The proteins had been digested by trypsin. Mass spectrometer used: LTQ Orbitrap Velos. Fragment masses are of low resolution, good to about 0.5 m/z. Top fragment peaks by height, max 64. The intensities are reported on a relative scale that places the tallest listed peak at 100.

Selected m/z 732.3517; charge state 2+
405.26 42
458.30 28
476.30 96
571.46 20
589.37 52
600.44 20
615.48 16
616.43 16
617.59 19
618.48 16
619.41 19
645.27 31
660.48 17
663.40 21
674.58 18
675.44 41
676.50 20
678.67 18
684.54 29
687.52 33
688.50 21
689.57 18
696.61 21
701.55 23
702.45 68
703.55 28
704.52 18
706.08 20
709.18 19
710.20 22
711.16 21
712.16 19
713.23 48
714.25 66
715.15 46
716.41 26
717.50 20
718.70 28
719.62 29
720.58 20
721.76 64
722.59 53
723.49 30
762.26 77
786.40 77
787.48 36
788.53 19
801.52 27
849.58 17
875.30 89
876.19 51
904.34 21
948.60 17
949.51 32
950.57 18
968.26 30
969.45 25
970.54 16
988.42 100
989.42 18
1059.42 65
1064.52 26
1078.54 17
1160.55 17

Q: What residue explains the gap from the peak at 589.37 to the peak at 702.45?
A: With a residue mass of 113.08, leucine or isoleucine (L/I) matches the gap of 113.08.

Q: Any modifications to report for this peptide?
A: Yes, the peptide carries cyclisation to pyroglutamate on the N-terminus.

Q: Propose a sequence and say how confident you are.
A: [Gln->pyro-Glu]-QSDDSFVLLATER (0.99)

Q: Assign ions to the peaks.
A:
ion	m/z
y3	405.26
y4	476.30
y5	589.37
y6	702.45
y6+i	703.55
b7	762.26
y7	801.52
b8	875.30
b8+i	876.19
y8	948.60
b9	988.42
b9+i	989.42
b10	1059.42
b11	1160.55

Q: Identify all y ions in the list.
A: y3, y4, y5, y6, y7 and y8.